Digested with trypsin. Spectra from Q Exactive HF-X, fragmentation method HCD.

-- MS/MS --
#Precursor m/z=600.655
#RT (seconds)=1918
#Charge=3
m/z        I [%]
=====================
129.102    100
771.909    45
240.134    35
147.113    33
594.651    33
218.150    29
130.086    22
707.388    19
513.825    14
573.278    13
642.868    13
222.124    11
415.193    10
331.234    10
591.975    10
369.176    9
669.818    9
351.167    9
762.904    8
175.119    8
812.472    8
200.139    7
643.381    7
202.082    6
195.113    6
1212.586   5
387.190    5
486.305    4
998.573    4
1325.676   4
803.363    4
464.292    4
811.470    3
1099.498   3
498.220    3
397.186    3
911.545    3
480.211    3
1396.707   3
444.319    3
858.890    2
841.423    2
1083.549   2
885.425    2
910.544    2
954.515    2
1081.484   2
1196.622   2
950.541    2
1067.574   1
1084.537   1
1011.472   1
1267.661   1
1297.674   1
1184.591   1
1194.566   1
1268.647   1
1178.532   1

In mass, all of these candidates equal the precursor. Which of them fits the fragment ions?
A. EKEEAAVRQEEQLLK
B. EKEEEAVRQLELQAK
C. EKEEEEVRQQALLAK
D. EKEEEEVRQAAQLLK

C, peptide EKEEEEVRQQALLAK.

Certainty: secure
Fragment assignments: y1-H2O = 129.102; y1-NH3 = 130.086; y1 = 147.113; y2-H2O = 200.139; y2 = 218.150; b2-H2O = 240.134; y3 = 331.234; b3-H2O = 369.176; b3 = 387.190; y4 = 444.319; y8^2 = 464.292; b4-H2O = 498.220; y9^2 = 513.825; p-H2O^3 = 594.651; y11^2 = 642.868; b11-H2O^2 = 669.818; y12^2 = 707.388; y13-H2O^2 = 762.904; y13^2 = 771.909; y8-NH3 = 910.544; b8-H2O = 1011.472